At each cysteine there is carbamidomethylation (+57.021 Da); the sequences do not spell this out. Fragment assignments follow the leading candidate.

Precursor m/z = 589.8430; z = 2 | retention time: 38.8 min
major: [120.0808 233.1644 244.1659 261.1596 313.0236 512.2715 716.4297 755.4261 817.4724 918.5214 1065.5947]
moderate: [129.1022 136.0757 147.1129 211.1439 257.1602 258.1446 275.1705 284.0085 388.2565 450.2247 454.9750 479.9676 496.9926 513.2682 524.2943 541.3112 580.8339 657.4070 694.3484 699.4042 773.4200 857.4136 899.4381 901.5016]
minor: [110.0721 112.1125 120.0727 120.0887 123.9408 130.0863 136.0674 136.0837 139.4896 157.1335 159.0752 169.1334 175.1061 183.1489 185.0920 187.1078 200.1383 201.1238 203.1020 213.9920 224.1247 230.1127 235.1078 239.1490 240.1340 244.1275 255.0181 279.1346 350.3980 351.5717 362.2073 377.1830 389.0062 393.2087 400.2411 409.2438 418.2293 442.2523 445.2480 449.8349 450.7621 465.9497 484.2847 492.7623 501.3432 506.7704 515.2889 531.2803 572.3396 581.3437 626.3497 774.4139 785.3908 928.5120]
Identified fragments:
y(1)	147.11
y(2)	275.17
y(3)	388.26
y(4)	501.34
y(6)	716.43
y(7)	817.47
y(7)²⁺	409.24
y(8)	918.52
y(9)	1065.59
b(2)	261.16
b(3)	362.21
y(1)-H2O	129.10
y(1)-NH3	130.09
y(2)-H2O	257.16
y(2)-NH3	258.14
y(6)-NH3	699.40
y(7)-H2O²⁺	400.24
y(8)-NH3	901.50
y(8)-H2O²⁺	450.76
y(9)-H2O²⁺	524.29
b(4)-H2O	445.25
b(7)-H2O	773.42
b(7)-NH3	774.41
a(2)	233.16
parent-H2O²⁺	580.83
int. TT-CO	175.11
int. TT-H2O	185.09
int. SL	201.12
int. TT	203.10
int. TQ	230.11
immonium F	120.08
Ranking:
#1 IFTTQSLIQK | 0.99
Modified residues: none
Calculated mass: 1177.6707 Da
Intensity explained: 57%
Bonds covered: 8 of 9
Protein match: Coiled-coil domain-containing protein 110 (CCDC110, Q8TBZ0)
Protein's organism: Homo sapiens
Order not fixed by the main ion series: Q5-S6

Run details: Taxon: Homo sapiens. Peptide fragmentation: HCD.